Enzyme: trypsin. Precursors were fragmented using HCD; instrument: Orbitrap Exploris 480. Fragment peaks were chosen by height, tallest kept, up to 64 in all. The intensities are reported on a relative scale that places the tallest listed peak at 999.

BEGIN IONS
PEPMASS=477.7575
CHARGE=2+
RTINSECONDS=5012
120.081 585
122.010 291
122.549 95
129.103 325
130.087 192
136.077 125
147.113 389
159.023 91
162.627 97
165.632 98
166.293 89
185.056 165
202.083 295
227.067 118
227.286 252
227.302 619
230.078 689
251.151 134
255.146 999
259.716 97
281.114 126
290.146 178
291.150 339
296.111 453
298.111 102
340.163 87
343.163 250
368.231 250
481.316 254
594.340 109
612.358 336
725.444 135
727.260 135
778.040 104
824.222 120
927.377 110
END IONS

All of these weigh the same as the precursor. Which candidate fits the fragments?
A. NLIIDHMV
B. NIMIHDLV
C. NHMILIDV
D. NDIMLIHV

Which one? D, NDIMLIHV. In terms of matched b and y ions, the counts are 0 for A, 0 for B, 0 for C and 7 for D.

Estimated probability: 0.99
Peak identities: 255.146 (y2+), 368.231 (y3+), 481.316 (y4+), 612.358 (y5+), 725.444 (y6+), 230.078 (b2+), 343.163 (b3+), 202.083 (a2+)